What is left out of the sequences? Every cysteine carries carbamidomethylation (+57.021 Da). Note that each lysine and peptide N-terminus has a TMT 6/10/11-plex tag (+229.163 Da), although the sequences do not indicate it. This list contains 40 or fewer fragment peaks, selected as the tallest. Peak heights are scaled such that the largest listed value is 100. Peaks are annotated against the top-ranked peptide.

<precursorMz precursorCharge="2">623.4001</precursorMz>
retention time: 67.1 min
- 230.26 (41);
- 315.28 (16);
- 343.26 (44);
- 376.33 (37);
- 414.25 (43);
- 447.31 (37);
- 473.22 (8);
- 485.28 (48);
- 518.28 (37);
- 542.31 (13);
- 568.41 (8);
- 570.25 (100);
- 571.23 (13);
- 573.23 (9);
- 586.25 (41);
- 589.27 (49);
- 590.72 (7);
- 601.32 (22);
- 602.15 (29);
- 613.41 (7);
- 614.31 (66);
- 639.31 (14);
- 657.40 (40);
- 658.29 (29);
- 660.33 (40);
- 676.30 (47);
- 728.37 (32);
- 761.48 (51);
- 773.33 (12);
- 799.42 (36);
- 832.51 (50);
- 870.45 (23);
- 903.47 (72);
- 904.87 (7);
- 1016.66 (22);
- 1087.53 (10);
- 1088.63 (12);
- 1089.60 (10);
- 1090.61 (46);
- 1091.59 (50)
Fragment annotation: 903.47: y8, 614.31: prec-H2O²⁺, 761.48: y6, 832.51: y7, 589.27: y4, 485.28: b3, 343.26: b1, 414.25: b2, 586.25: b4, 660.33: y5, 657.40: b5, 376.33: y1, 447.31: y2, 518.28: y3, 799.42: b7, 728.37: b6, 870.45: b8, 315.28: a1, 639.31: b5-H2O, 568.41: b4-H2O
Top candidate: LAATAAAAK, 0.99
Molecular formula: C50[13C]8H102N12[15N]2O15 | Intensity explained: 61% | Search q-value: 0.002 | Neutral mass: 1244.786 Da | Order taken from the database: none

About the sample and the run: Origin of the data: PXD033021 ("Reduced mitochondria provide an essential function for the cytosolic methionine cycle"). Species sampled: Paratrimastix pyriformis. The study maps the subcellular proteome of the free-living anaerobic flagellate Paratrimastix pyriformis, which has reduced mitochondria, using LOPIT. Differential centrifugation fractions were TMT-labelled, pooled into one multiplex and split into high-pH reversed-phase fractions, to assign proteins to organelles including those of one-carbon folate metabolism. Conditions of this sample: material: cells; tmt channels: differential centrifugation subcellular fractions (LOPIT). For digestion, trypsin was used. Fragmentation: CID; instrument: Orbitrap Fusion. The fragment scans are low resolution (about ±0.5 m/z).